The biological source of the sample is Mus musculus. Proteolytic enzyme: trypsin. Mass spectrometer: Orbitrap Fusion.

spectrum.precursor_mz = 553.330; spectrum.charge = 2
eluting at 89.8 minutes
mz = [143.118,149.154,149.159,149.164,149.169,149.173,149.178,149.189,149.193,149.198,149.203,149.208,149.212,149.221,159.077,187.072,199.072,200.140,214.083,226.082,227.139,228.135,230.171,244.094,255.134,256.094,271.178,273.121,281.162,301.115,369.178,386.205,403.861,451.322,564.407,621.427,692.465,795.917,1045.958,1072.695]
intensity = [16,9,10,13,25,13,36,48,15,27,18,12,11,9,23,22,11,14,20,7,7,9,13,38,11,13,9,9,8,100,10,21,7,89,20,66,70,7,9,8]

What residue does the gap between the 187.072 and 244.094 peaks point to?
The separation is 57.022, consistent with glycine (G) at residue mass 57.021.

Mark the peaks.
mz,ion
159.077,a2
187.072,b2
226.082,b3-H2O
228.135,int(GGI)
244.094,b3
273.121,a4
301.115,b4
451.322,y1
564.407,y2
621.427,y3
692.465,y4

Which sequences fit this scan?
DAGGIAGLK[TMTpro] - 99%

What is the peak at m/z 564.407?
m/z 564.407 is y2: the last 2 residues (LK), charge 1+.